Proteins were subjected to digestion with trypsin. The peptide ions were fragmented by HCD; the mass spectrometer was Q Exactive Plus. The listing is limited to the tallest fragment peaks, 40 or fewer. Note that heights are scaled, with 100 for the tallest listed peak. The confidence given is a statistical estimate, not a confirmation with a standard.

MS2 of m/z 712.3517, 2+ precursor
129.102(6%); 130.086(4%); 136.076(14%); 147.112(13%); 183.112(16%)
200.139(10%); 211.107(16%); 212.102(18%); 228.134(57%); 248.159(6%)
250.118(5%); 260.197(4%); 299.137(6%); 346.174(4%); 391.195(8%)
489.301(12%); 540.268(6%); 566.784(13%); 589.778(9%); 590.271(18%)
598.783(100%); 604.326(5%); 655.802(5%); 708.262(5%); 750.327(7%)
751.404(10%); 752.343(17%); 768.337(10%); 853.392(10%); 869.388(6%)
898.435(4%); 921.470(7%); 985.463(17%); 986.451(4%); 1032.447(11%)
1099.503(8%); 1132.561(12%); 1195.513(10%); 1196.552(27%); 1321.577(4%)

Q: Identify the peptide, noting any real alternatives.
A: INPNSM[Oxidation]FDTQIK (confidence 0.99)

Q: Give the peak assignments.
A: {"y_1-H2O": 129.102, "y_1-NH3": 130.086, "y_1": 147.112, "a_2": 200.139, "b_2-NH3": 211.107, "int(NP)": 212.102, "b_2": 228.134, "y_2": 260.197, "int(PNS)": 299.137, "y_4": 489.301, "y_10-CH4SO^2": 566.784, "y_10-H2O^2": 589.778, "y_10-NH3^2": 590.271, "y_10^2": 598.783, "y_5": 604.326, "y_11^2": 655.802, "int(PNSM[Oxidation]FD)": 708.262, "y_6": 751.404, "y_7": 898.435, "y_8-CH4SO": 921.470, "y_8": 985.463, "y_9": 1099.503, "y_10-CH4SO": 1132.561, "y_10": 1196.552}

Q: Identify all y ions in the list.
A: y1, y2, y4, y5, y6, y7, y8, y9, y10 and y11.

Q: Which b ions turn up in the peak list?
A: b2.

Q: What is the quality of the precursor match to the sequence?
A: The error is +5.3 ppm relative to the theoretical m/z of 712.3479.